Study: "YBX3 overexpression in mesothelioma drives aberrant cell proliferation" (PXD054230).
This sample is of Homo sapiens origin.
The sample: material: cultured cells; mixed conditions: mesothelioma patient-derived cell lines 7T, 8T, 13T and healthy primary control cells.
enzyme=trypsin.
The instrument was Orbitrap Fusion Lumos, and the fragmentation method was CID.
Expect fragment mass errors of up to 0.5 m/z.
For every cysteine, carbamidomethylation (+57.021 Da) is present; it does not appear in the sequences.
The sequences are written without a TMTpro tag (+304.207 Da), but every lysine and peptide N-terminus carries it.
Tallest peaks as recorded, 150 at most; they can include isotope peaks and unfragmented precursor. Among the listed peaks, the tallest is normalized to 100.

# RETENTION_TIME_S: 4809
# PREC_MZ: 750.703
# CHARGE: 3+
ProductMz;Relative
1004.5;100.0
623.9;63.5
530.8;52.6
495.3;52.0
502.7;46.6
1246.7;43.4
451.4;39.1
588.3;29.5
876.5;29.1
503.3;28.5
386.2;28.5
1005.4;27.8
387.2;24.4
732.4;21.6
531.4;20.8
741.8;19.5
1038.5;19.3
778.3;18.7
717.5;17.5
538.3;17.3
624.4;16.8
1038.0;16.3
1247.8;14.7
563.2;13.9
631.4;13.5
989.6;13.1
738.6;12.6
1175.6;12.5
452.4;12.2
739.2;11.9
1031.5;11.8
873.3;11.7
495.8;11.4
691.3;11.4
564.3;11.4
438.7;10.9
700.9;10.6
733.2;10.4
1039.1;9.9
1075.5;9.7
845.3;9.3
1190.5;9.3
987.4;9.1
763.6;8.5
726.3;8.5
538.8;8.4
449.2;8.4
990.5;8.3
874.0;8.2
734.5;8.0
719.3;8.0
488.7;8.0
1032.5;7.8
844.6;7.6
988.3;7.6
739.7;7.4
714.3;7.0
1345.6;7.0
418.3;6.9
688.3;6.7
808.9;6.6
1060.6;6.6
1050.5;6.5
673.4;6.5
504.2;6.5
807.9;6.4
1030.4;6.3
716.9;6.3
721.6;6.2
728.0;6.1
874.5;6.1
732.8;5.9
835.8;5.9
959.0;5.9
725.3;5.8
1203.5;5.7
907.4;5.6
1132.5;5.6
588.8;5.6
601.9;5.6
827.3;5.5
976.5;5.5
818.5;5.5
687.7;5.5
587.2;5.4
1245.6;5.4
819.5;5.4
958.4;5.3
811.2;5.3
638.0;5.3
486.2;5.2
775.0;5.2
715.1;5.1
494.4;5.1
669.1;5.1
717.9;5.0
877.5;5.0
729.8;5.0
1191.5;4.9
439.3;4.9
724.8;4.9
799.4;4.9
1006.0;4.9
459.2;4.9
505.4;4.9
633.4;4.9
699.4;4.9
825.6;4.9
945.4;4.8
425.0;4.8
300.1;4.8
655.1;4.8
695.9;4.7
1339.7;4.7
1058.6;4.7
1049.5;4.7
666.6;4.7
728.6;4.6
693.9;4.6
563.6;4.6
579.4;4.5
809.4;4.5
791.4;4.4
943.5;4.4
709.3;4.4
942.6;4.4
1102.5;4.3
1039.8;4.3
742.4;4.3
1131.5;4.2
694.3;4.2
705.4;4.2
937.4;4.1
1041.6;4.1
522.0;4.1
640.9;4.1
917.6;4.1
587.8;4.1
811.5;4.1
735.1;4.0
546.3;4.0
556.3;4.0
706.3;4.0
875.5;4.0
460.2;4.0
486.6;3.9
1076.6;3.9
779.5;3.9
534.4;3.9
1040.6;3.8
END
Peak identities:
m/z 449.2: y3
m/z 563.2: y4
m/z 691.3: y5
m/z 778.3: y6
m/z 907.4: y7
m/z 1004.5: y8
m/z 502.7: y8++
m/z 1075.5: y9
m/z 538.3: y9++
m/z 1190.5: y10
m/z 631.4: y11++
m/z 763.6: b4
m/z 876.5: b5
m/z 989.6: b6
m/z 495.3: b6++
m/z 1060.6: b7
m/z 530.8: b7++
m/z 1175.6: b8
m/z 588.3: b8++
m/z 1246.7: b9
m/z 623.9: b9++
m/z 1038.5: b16++
m/z 987.4: y8-NH3
m/z 779.5: y6 isotope
m/z 877.5: b5 isotope
m/z 990.5: b6 isotope
m/z 1005.4: y8 isotope
m/z 1076.6: y9 isotope
m/z 1191.5: y10 isotope
m/z 1247.8: b9 isotope
Hits:
* TLEDILADAPESQNNCR - 0.99
Modified residues: only the fixed ones; Calculated monoisotopic mass: 2249.0919 Da; Bond coverage: 12 of 16; Protein match: Stimulator of interferon genes protein (STING1, Q86WV6); Location: 294-310; Organism: Homo sapiens; Observed mass: 2249.087 Da